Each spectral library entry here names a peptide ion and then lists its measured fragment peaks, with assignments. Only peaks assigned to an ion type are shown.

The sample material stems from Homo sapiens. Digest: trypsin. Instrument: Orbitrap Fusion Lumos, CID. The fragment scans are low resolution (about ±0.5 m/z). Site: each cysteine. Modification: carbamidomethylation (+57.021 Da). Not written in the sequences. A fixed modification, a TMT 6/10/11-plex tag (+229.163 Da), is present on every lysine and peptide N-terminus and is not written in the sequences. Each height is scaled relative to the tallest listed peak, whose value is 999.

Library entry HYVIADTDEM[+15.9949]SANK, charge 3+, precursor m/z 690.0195
376.29 326 "y1"
473.39 87 "y2-NH3"
490.34 999 "y2"
491.33 368 "y2 13C"
515.52 159 "b7^2"
561.33 344 "y3"
573.03 392 "b8^2"
629.45 170 "b3"
637.66 527 "b9^2"
648.34 409 "y4"
654.87 354 "y10-H2O^2"
711.24 485 "b10^2"
742.46 81 "b4"
754.73 278 "b11^2"
790.22 261 "b12^2"
813.53 81 "b5"
847.19 98 "b13^2"
1144.59 80 "b8"
Match confidence: 99%

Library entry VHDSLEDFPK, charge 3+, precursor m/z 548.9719
237.16 110 "y2^2"
310.76 36 "y3^2"
334.75 45 "b4^2"
376.32 103 "y1"
377.33 29 "y1 13C"
382.31 41 "b5-H2O^2"
391.28 41 "b5^2"
455.81 251 "b6^2"
473.34 999 "y2"
474.33 68 "y2 13C"
504.34 38 "b7-H2O^2"
513.39 988 "b7^2"
543.01 52 "precursor-H2O^3"
577.84 43 "b8-H2O^2"
586.88 851 "b8^2"
620.41 109 "y3"
621.49 11 "y3 13C"
635.27 29 "b9^2"
735.45 124 "y4"
736.41 17 "y4 13C"
781.48 39 "b5"
864.50 35 "y5"
910.55 15 "b6"
1025.51 42 "b7"
1172.61 44 "b8"
Match confidence: 99%

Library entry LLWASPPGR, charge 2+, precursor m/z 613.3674
315.30 302 "a1"
343.26 765 "b1"
409.25 335 "y4-NH3"
426.33 596 "y4"
456.37 999 "b2"
513.32 402 "y5"
584.36 552 "y6"
642.49 316 "b3"
713.51 353 "b4"
770.47 598 "y7"
782.53 90 "b5-H2O"
800.58 709 "b5"
883.53 454 "y8"
Match confidence: 99%